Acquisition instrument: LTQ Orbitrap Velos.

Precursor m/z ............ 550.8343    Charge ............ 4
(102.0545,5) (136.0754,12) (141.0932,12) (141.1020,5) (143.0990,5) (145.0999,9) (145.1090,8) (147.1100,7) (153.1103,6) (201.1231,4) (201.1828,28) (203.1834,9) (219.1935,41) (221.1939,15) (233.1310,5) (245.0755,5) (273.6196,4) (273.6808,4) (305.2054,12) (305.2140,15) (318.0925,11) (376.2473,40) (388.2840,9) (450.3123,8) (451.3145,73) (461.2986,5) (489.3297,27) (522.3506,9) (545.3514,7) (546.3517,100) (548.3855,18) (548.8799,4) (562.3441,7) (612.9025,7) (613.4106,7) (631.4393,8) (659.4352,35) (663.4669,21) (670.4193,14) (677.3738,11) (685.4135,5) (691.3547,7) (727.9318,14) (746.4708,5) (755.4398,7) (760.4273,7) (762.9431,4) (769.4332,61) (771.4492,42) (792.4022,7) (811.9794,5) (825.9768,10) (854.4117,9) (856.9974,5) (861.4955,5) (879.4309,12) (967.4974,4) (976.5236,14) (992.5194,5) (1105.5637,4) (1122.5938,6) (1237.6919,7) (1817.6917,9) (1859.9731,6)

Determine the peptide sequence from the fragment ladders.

Neutral precursor mass: 2199.308 Da, from m/z 550.8343 at charge 4+.

b-ion series, N-terminus onward, starting at 1.007 (a proton):
b1 376.2473: +375.2400 = A with the terminal +304.21
b2 489.3297: +113.0824 = L/I
b3 546.3517: +57.0220 = G
b4 659.4352: +113.0835 = L/I
b5 746.4708: +87.0356 = S
b6 861.4955: +115.0247 = D
b7 976.5236: +115.0281 = D
b8 1105.5637: +129.0401 = E
From the last b ion to the whole peptide (MH+ - H2O): 1076.74 = an unread stretch

What the steps support is [+304.2054]-ALGLSDDE<1076.74>; they leave the rest open. L is written for L/I.

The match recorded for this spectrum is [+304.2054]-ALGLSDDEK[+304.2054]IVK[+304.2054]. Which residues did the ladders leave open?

The gap of 1076.74 is K[+304.2054]IVK[+304.2054], calculated 1076.753.
The whole peptide comes to 2199.324 Da, against 2199.308 measured.

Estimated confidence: 99%
Annotated peaks: 102.0545 imm. E, 201.1231 LS internal, 245.0755 DE internal, 305.2140 cleaved tag, 318.0925 SDD internal, 376.2473 b1, 451.3145 y1, 489.3297 b2, 546.3517 b3, 548.3855 y4²⁺, 548.8799 y4²⁺ 13C, 562.3441 EK[+304.2054] internal, 612.9025 y5²⁺, 613.4106 y5²⁺ 13C, 631.4393 a4, 659.4352 b4, 663.4669 y3, 670.4193 y6²⁺, 677.3738 DEK[+304.2054] internal, 727.9318 y7²⁺, 746.4708 b5, 760.4273 b9-H2O²⁺, 762.9431 y8-NH3²⁺, 769.4332 b9²⁺, 771.4492 y8²⁺, 792.4022 DDEK[+304.2054] internal, 825.9768 b10²⁺, 861.4955 b6, 976.5236 b7, 1105.5637 b8